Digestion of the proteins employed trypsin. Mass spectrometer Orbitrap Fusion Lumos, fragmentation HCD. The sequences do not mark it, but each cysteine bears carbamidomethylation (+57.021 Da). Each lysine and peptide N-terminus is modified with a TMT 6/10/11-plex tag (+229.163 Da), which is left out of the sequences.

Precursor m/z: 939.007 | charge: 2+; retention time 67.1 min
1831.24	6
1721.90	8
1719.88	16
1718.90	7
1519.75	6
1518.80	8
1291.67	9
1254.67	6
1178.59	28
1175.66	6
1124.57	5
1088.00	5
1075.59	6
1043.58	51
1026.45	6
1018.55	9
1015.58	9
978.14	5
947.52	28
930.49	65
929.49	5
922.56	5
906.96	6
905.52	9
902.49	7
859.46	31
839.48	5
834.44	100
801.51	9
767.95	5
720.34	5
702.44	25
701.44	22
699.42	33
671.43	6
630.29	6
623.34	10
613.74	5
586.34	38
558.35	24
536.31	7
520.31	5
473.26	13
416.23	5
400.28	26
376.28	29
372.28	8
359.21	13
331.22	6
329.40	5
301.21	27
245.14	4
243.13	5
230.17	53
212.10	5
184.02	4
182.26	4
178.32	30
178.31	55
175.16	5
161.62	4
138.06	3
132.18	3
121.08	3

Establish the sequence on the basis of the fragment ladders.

Precursor m/z 939.007 at 2+ works out to 1875.999 Da neutral mass.

y ions: C-terminus first, starting mass water plus a proton (19.018):
y1 376.28: +357.26 = K(+229.16)
y2 536.31: +160.03 = C(+57.02)
y3 623.34: +87.03 = S
y5 834.44: +211.10 = a gap, perhaps N + P
y6 947.52: +113.08 = L/I
y7 1018.55: +71.03 = A
y8 1178.59: +160.04 = C(+57.02)
y9 1291.67: +113.08 = L/I
y ion 1518.80: +227.13 = a gap, perhaps A + R, or L/I + N, or Q + V
Spacing between the final y ion and MH+: 358.21 = E with the terminal +229.16

b-ion series, N-terminus onward, starting at 1.007 (a proton):
b1 359.21: +358.20 = E with the terminal +229.16
b2 416.23: +57.02 = G
b3 473.26: +57.03 = G
b4 586.34: +113.08 = L/I
b5 699.42: +113.08 = L/I
b6 859.46: +160.04 = C(+57.02)
b7 930.49: +71.03 = A
b8 1043.58: +113.09 = L/I
b10 1254.67: +211.09 = a gap, perhaps N + P
Beyond the last b ion, up to the whole peptide (MH+, less water): 604.33 = a gap, left open

These steps get as far as EGGLLCAL[gap 211.09]SCK, leaving the gaps open. L stands for leucine or isoleucine, which have the same mass.

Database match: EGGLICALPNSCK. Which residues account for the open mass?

211.09 Da is PN, whose residues add up to 211.096.
The whole peptide comes to 1875.995 Da, against 1875.999 measured.

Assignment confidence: high
Explained peaks: 376.28: y1 | 536.31: y2 | 623.34: y3 | 834.44: y5 | 947.52: y6 | 1018.55: y7 | 1178.59: y8 | 1291.67: y9 | 1518.80: y12 | 359.21: b1 | 416.23: b2 | 473.26: b3 | 586.34: b4 | 699.42: b5 | 859.46: b6 | 930.49: b7 | 1043.58: b8 | 1254.67: b10 | 331.22: a1 | 558.35: a4 | 671.43: a5 | 902.49: a7 | 1015.58: a8 | 212.10: int PN | 230.17: tag ion